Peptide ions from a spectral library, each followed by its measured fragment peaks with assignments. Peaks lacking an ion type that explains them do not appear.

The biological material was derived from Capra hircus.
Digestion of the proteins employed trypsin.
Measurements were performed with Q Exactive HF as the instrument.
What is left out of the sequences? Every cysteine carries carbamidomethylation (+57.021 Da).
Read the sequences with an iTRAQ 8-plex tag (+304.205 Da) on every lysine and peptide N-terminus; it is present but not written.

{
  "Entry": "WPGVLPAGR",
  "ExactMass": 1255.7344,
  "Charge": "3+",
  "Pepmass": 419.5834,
  "masses": [127.087, 155.082, 158.093, 159.091, 169.097, 175.119, 200.618, 215.113, 254.150, 286.151, 303.177, 382.220, 383.205, 400.230, 463.293, 491.286, 513.314, 612.382, 645.360, 669.402, 766.455],
  "heights": [7.0, 47.7, 14.2, 34.5, 14.7, 25.8, 19.6, 10.2, 20.7, 7.8, 19.8, 7.7, 20.4, 100.0, 20.2, 50.7, 26.7, 12.9, 26.0, 32.1, 12.3],
  "assignment": ["internal PG-CO", "internal PG", "y1-NH3", "Imm-W", "internal PA", "y1", "y4++", "y2-NH3", "internal PGV", "y3-NH3", "y3", "y4-H2O", "y4-NH3", "y4", "a1", "b1", "y5", "y6", "b3", "y7", "y8"]
}
Conf.: near certain, 99%

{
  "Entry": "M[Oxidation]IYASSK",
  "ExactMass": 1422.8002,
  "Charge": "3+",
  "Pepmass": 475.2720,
  "masses": [136.076, 269.676, 305.208, 451.315, 452.244, 501.330, 537.334, 538.346, 565.328, 625.378, 664.394, 696.413, 700.395, 728.391],
  "heights": [100.0, 2.3, 15.3, 15.9, 91.7, 6.1, 11.3, 12.4, 32.3, 10.1, 2.8, 9.6, 2.4, 5.5],
  "assignment": ["Imm-Y", "y2++", "cleaved tag", "y1", "b1", "b2-CH4SO", "a2", "y2", "b2", "y3", "b3-CH4SO", "y4", "a3", "b3"]
}
Conf.: near certain, 99%

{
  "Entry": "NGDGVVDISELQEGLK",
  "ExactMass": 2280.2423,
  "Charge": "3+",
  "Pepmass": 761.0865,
  "masses": [101.071, 102.055, 201.124, 215.103, 217.082, 258.108, 305.210, 419.252, 451.314, 476.274, 564.398, 591.301, 621.418, 648.322, 719.396, 747.389, 750.459, 846.461, 861.500, 878.518, 961.487, 1074.569, 1290.632],
  "heights": [9.2, 11.8, 14.6, 14.7, 13.1, 8.0, 13.9, 19.4, 60.4, 8.0, 10.7, 22.5, 36.5, 51.3, 21.3, 83.8, 19.8, 36.8, 11.1, 10.4, 100.0, 9.8, 11.1],
  "assignment": ["Imm-Q", "Imm-E", "internal IS", "internal VD", "internal SE", "internal QE", "cleaved tag", "b1", "y1", "b2", "y2", "b3", "y3", "b4", "a5", "b5", "y4", "b6", "y5-NH3", "y5", "b7", "b8", "b10"]
}
Conf.: near certain, 99%